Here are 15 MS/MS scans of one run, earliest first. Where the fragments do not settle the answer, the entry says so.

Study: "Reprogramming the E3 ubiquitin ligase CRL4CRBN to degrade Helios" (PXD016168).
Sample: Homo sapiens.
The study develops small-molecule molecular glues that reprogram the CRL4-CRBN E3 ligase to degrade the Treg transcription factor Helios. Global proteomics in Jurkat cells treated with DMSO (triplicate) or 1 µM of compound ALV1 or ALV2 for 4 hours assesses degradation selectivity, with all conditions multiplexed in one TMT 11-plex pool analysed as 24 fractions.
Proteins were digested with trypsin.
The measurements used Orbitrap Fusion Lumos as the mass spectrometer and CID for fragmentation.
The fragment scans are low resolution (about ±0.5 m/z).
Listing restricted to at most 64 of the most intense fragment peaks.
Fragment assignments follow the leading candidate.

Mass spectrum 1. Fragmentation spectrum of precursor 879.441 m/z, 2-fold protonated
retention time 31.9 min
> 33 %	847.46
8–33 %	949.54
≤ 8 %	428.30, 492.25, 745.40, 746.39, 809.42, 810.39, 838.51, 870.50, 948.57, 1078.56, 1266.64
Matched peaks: 492.25 b2 | 809.42 b5 | 810.39 b5 iso1 | 949.54 y6 | 1078.56 y7 | 1266.64 y9
Rank 1: [+229.1629]-M[+15.9949]DSTEPPYSQ[+0.9840]K[+229.1629] (low, 60%)

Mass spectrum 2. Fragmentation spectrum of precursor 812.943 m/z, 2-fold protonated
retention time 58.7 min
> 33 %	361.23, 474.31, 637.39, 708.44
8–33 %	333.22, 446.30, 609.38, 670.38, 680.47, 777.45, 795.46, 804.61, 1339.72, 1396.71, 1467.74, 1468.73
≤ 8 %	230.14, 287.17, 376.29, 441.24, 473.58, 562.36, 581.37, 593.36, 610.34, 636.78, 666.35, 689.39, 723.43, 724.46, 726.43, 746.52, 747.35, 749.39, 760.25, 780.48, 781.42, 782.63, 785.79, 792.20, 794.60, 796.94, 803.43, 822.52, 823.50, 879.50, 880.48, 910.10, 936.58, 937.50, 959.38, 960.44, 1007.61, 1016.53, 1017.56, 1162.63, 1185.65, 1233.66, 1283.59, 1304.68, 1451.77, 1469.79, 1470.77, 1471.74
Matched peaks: 287.17 b1 | 376.29 y3-17 | 441.24 b3 | 446.30 y4-18 | 581.37 a5 | 609.38 b5 | 610.34 b5 iso1 | 666.35 b6 | 689.39 y7 | 723.43 b7 | 746.52 y8 | 803.43 y9 | 822.52 b8 | 879.50 b9 | 936.58 b10 | 959.38 y11 | 1016.53 y12
Rank 1: [+229.1629]-GPGPAGGVGGPGAAAFR (fairly high, 90%)
Cleavages seen: 8 of 16; Protein's organism: Homo sapiens

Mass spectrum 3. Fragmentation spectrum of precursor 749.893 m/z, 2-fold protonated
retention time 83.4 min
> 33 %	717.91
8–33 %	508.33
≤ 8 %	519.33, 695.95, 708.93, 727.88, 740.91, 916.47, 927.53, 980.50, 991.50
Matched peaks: 508.33 y4 | 519.33 b3 | 740.91 parent-18^2 | 991.50 b7
Rank 1: [+229.1629]-TSTPM[+15.9949]IDSFVR (low, 60%)

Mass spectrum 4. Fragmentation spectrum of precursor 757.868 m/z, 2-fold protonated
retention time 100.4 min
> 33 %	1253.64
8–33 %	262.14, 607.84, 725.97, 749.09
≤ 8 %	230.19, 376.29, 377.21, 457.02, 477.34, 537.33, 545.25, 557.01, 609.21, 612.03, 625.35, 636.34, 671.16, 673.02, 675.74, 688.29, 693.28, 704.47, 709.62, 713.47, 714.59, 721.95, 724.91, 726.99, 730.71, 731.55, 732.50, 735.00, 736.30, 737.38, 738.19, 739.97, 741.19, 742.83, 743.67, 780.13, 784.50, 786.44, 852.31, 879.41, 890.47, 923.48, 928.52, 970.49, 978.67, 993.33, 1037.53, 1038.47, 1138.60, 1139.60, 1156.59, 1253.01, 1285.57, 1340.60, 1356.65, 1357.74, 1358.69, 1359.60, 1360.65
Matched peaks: 262.14 y2 | 376.29 y3 | 377.21 b1 | 537.33 b2 | 636.34 b3 | 737.38 b4 | 738.19 b4 iso1 | 749.09 parent-18^2 | 879.41 y7 | 923.48 b5 | 1038.47 b6 | 1138.60 y9 | 1253.64 b8 | 1340.60 b9
Rank 1: [+229.1629]-FC[+57.0215]VTWN[+0.9840]TNSR (medium, 80%); or [+229.1629]-FC[+57.0215]VTWNTN[+0.9840]SR (very low, 15%)
Protein's organism: Homo sapiens

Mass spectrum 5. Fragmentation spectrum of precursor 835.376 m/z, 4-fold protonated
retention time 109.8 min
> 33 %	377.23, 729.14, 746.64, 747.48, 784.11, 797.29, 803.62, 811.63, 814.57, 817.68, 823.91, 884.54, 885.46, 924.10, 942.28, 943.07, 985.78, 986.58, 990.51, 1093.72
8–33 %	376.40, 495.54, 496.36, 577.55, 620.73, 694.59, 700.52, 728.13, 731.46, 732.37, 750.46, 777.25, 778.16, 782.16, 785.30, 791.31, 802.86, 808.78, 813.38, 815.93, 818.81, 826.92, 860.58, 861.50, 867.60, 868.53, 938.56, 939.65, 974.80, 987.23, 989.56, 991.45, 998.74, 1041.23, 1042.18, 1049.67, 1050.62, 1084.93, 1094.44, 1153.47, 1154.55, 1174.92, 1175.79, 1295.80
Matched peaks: 377.23 b1 | 729.14 y20^3 | 731.46 b4 | 746.64 y14^2 | 802.86 y15^2 | 814.57 y7 | 860.58 b5 | 884.54 y16^2 | 942.28 y17^2 | 985.78 y18^2 | 989.56 b6 | 1049.67 y19^2 | 1174.92 y21^2
Rank 1: [+229.1629]-FPPC[+57.0215]EEYSQSDYLPSDHSPGYYAGGQR with an M+2 precursor (fairly high, 90%)
Cleavages seen: 12 of 26; Protein's organism: Homo sapiens

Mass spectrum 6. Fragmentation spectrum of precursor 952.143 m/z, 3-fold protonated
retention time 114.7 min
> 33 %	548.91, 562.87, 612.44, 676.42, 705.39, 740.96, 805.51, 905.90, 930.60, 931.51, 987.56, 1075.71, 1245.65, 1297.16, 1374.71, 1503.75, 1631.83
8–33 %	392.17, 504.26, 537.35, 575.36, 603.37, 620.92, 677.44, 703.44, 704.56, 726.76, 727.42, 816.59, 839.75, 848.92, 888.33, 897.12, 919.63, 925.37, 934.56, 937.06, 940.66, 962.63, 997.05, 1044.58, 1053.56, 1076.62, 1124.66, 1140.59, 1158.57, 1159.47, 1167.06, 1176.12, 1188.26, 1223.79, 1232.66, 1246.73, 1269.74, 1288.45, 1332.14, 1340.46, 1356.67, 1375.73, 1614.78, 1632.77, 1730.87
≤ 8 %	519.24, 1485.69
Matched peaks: 504.26 y4 | 519.24 b3-18 | 537.35 b3 | 562.87 b10^2 | 575.36 y5 | 612.44 b11^2 | 676.42 b12^2 | 703.44 y6 | 704.56 y6 iso1 | 705.39 b5 | 740.96 b13^2 | 805.51 b14^2 | 816.59 y14^2 or y7 | 848.92 b15^2 | 897.12 b16-18^2 | 905.90 b16^2 | 930.60 b8 | 931.51 y8 | 934.56 y16^2 | 962.63 b17^2 | 987.56 b9 | 1044.58 y9 | 1075.71 y20^2 | 1124.66 b10 | 1140.59 b20^2 or y10-18 | 1158.57 y10 | 1159.47 y10 iso1 | 1167.06 b21-18^2 | 1176.12 b21^2 | 1188.26 y23^2 | 1223.79 b22-18^2 or b11 | 1232.66 b22^2 | 1245.65 y11 | 1246.73 y11 iso1 | 1269.74 y24^2 | 1297.16 b23^2 | 1332.14 b24-17^2 or b24-18^2 | 1356.67 y12-18 | 1374.71 y12 | 1375.73 y12 iso1 | 1485.69 y13-18 | 1503.75 y13 | 1614.78 y14-17 | 1631.83 y14 | 1632.77 y14 iso1 | 1730.87 y15
Rank 1: [+229.1629]-SYGPAPGAGHVQEESNLS[+27.9949]LQALESR (fairly high, 90%)
Cleavages seen: 19 of 24; Protein's organism: Homo sapiens

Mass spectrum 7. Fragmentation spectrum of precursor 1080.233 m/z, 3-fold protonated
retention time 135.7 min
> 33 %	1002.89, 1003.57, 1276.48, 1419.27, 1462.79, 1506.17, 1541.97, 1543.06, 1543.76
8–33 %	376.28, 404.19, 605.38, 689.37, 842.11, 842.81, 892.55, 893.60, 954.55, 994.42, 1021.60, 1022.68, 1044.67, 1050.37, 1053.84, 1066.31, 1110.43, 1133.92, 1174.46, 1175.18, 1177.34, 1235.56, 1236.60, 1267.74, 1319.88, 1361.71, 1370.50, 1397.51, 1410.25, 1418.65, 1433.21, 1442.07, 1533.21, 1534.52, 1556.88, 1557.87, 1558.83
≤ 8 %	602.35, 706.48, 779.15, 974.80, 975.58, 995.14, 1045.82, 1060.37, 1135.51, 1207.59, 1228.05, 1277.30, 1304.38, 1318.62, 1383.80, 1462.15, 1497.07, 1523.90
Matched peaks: 376.28 y1 | 404.19 b2 | 602.35 b4 | 605.38 y4 | 689.37 b5 | 706.48 y5 | 842.11 b14^2 | 892.55 y6 | 893.60 y6 iso1 | 1002.89 y16^2 | 1003.57 y7-18 | 1021.60 y7 | 1174.46 b20^2 | 1207.59 a10 | 1235.56 b10 | 1236.60 b10 iso1 | 1418.65 y24^2 | 1462.15 y25^2 | 1556.88 y12
Rank 1: [+229.1629]-SSPTSPTSC[+57.0215]TPPPRPPVLEEWTSAAK[+229.1629] (high, 99%)
Cleavages seen: 11 of 25; Protein's organism: Homo sapiens

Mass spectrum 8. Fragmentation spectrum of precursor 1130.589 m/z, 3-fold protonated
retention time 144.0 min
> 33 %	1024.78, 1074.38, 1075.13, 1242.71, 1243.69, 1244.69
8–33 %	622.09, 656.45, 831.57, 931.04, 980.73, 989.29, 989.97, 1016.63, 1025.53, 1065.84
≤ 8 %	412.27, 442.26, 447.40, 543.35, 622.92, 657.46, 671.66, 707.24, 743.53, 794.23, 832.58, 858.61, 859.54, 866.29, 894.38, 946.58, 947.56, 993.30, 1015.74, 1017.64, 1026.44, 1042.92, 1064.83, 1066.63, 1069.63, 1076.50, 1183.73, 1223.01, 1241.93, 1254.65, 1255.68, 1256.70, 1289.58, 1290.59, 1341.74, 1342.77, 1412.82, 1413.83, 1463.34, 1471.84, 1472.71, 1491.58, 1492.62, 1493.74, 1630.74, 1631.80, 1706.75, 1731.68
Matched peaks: 442.26 b2 | 447.40 y2 | 543.35 b3 | 622.09 y11^2 | 656.45 b4 | 657.46 b4 iso1 | 743.53 b5 | 831.57 y6 | 832.58 y6 iso1 | 858.61 b6 | 859.54 b6 iso1 | 946.58 y7 | 989.29 b17^2 | 1024.78 b18^2 | 1069.63 b8 | 1074.38 b19^2 | 1183.73 b9 | 1242.71 y11 | 1243.69 y11 iso1 | 1254.65 b10 | 1255.68 b10 iso1 | 1341.74 y12 | 1342.77 y12 iso1 | 1412.82 y13 | 1413.83 y13 iso1
Rank 1: [+229.1629]-IVTISDPNNAGC[+57.0215]SATM[+15.9949]VAVPAGADPSTVAK[+229.1629] with an M+1 precursor (fairly high, 90%); or [+229.1629]-IVTISDPNN[+0.9840]AGC[+57.0215]SATM[+15.9949]VAVPAGADPSTVAK[+229.1629] (very low, 10%)
Cleavages seen: 14 of 29; Protein's organism: Homo sapiens

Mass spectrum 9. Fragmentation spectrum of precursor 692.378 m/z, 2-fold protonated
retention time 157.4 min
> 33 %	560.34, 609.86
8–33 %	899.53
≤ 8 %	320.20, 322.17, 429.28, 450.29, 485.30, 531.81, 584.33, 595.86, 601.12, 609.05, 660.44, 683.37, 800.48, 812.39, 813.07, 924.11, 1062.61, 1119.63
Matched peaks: 322.17 y3 | 429.28 b2 | 485.30 y4 | 800.48 b6 | 899.53 b7 | 1062.61 b8 | 1119.63 b9
Rank 1: [+229.1629]-QASGNIVYGVF (fairly high, 90%)
Cleavages seen: 5 of 10; Protein's organism: Homo sapiens

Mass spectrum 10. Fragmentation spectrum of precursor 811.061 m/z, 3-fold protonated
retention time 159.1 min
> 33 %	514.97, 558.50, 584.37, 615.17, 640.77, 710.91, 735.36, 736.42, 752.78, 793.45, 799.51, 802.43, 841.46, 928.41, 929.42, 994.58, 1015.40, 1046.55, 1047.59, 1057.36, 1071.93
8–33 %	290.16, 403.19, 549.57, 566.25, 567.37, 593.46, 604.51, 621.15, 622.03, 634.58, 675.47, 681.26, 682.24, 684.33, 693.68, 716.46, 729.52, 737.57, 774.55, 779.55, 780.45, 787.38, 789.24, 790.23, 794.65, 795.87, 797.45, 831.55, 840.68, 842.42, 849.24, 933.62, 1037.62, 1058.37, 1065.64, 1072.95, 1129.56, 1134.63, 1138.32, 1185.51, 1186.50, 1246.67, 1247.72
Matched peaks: 290.16 y2 | 403.19 y3 | 558.50 b9-18^2 | 566.25 y4 | 567.37 b9^2 | 593.46 y9^2 | 681.26 y5 | 682.24 y5 iso1 | 684.33 y11-18^2 | 693.68 y11^2 | 735.36 b5 | 752.78 b12^2 | 795.87 b13^2 | 841.46 y6 | 842.42 y6 iso1 | 849.24 y14^2 | 928.41 y7 | 929.42 y7 iso1 | 933.62 b15^2 or b7 | 1015.40 b16^2 | 1046.55 b8 | 1047.59 b8 iso1 | 1057.36 y8 | 1071.93 b17^2 | 1185.51 y9 | 1186.50 y9 iso1 | 1246.67 b10 | 1247.72 b10 iso1
Rank 1: [+229.1629]-N[+0.9840]AFATPTISLQESC[+57.0215]DYLDR (fairly high, 95%)
Cleavages seen: 11 of 18; Protein's organism: Homo sapiens

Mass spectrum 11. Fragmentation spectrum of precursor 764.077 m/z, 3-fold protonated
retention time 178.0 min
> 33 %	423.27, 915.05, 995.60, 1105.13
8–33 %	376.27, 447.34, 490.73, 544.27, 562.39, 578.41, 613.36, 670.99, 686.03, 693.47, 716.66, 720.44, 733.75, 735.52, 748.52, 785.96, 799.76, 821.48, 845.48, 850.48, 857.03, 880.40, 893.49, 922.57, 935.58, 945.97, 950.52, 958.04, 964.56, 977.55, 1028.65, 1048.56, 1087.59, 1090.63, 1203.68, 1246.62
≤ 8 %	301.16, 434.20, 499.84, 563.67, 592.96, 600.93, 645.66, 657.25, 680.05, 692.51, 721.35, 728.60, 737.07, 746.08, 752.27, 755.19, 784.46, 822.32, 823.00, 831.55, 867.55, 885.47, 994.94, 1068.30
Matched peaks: 376.27 y1 | 447.34 y2 | 544.27 y7^2 | 578.41 y3 | 600.93 y8^2 | 657.25 y9^2 | 670.99 b10^2 | 686.03 y10^2 | 693.47 y4 | 720.44 b4 | 721.35 b4 iso1 | 735.52 b11^2 | 785.96 y12^2 | 799.76 b12^2 | 821.48 y5 | 822.32 y5 iso1 | 857.03 b13^2 | 922.57 b14^2 | 950.52 y6 | 958.04 b15^2 | 964.56 y15-18^2 | 977.55 b7 | 1087.59 y7 | 1090.63 b8 | 1203.68 b9
Rank 1: [+229.1629]-DFIDSLGLLHEQN[+0.9840]MAK[+229.1629] (medium, 75%); or [+229.1629]-DFIDSLGLLHEQ[+0.9840]NMAK[+229.1629] (very low, 20%)
Protein's organism: Homo sapiens

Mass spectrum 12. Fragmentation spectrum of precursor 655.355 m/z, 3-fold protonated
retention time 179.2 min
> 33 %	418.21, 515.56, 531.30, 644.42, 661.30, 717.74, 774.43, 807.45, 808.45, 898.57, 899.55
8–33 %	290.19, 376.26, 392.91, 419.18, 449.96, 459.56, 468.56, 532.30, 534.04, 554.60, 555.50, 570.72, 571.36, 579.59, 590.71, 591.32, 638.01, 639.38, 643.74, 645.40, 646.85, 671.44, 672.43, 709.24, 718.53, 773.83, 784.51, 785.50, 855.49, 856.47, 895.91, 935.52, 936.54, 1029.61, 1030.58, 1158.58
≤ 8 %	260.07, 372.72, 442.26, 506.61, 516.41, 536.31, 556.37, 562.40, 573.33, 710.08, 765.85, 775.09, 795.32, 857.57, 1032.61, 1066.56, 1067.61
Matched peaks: 290.19 y2 | 392.91 b5^2 | 418.21 y3 | 419.18 y3 iso1 | 442.26 b2 | 449.96 b6^2 | 468.56 y7^2 | 515.56 b7^2 | 531.30 y4 | 532.30 y4 iso1 | 534.04 y8^2 | 579.59 b8^2 | 590.71 y9^2 | 644.42 y5 | 645.40 y5 iso1 | 661.30 b9^2 | 671.44 b4 | 672.43 b4 iso1 | 717.74 b10^2 | 773.83 b11^2 | 784.51 b5 | 785.50 b5 iso1 | 807.45 y6 | 898.57 b6 | 935.52 y7 | 1029.61 b7 | 1066.56 y8
Rank 1: [+229.1629]-VINDLNMQYLIQDR (high, 99%)
Cleavages seen: 10 of 13; Protein's organism: Homo sapiens

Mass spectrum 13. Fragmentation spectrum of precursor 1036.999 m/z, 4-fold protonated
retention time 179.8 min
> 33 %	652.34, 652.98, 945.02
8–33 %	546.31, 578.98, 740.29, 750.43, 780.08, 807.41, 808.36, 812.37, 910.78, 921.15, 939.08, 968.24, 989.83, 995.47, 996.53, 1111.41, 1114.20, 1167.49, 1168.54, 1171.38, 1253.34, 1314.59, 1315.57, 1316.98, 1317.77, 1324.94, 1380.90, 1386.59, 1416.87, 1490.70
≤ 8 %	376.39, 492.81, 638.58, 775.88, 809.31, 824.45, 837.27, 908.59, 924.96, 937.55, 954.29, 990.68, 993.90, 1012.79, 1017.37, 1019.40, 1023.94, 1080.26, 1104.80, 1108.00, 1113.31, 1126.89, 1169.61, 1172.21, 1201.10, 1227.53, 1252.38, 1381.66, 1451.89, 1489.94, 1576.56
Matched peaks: 492.81 b6^2 | 546.31 y5 | 578.98 b8^2 | 652.34 b9^2 | 750.43 y7 | 780.08 b12^2 | 807.41 y8 | 812.37 b4 | 837.27 b14^2 | 908.59 y9 | 910.78 b15^2 | 945.02 b16-18^2 | 954.29 b16^2 | 989.83 b17^2 | 995.47 y10 | 1104.80 b19-18^2 | 1167.49 y12 | 1168.54 y12 iso1 | 1171.38 b20^2 | 1314.59 y13 | 1316.98 b22^2 | 1380.90 b23^2 | 1489.94 b25^2
Rank 1: [+229.1629]-K[+229.1629]PGAGDTAFPGTGGFSATFDYQQAFGN[+0.9840]STGGFDGQAR (fairly high, 85%)
Cleavages seen: 19 of 36; Protein's organism: Homo sapiens

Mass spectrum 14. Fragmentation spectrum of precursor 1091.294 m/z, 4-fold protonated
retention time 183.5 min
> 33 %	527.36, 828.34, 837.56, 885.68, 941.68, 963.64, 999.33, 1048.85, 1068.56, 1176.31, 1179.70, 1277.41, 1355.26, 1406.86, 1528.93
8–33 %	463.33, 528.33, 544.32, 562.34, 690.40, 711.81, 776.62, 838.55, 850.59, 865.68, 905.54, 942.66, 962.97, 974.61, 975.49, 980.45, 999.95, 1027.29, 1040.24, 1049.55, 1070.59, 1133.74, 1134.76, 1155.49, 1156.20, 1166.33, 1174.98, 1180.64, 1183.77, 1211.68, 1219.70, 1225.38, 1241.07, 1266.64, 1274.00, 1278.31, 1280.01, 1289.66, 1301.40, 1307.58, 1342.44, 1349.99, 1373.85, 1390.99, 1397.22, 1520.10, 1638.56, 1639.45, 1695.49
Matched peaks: 463.33 y2 | 544.32 y3-18 or y7^2 | 562.34 y3 | 690.40 y4 | 711.81 b11^2 | 776.62 b12^2 | 828.34 y12^2 | 837.56 y5 | 838.55 y5 iso1 | 885.68 y13^2 | 905.54 b14^2 | 962.97 b15^2 | 974.61 y6 | 975.49 y6 iso1 | 999.33 y15^2 | 1027.29 b16^2 | 1048.85 y16^2 | 1068.56 b17-18^2 | 1070.59 y7-17 | 1155.49 y18^2 | 1176.31 b29^3 | 1183.77 b19^2 | 1219.70 y19^2 | 1241.07 b20^2 | 1277.41 y20^2 | 1289.66 y9 | 1307.58 b10 | 1373.85 y10-17 | 1390.99 y10 | 1638.56 b27^2
Rank 1: SPLPPEEEAK[+229.1629]DEEEDQTLVNLDTYTSDLHFQVSK[+229.1629] (high, 99%)
Cleavages seen: 19 of 33; Protein's organism: Homo sapiens

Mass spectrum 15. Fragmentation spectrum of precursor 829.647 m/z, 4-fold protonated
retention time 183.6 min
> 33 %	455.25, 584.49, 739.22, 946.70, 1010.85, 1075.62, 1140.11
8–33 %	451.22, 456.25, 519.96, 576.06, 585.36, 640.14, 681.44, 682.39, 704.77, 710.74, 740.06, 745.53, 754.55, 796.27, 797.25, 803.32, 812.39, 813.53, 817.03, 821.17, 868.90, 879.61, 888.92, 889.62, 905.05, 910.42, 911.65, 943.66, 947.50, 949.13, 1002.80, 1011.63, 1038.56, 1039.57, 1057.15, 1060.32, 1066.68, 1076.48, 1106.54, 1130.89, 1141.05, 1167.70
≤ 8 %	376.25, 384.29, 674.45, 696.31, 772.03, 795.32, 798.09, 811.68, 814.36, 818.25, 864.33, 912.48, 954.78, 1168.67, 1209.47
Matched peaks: 376.25 y3-17 | 384.29 b2 | 455.25 b3 | 456.25 b3 iso1 | 681.44 b5 | 739.22 y14^2 | 745.53 y7 | 795.32 y15^2 | 796.27 b6 | 888.92 y17^2 | 910.42 b7 | 949.13 b16^2 | 954.78 y26^3 | 1010.85 y19^2 | 1038.56 b8 | 1039.57 b8 iso1 | 1167.70 b9 | 1168.67 b9 iso1
Rank 1: [+229.1629]-PGAPEDNQEEEDEGLGVDLSFIGSHAFAR (fairly high, 90%)
Cleavages seen: 13 of 28; Protein's organism: Homo sapiens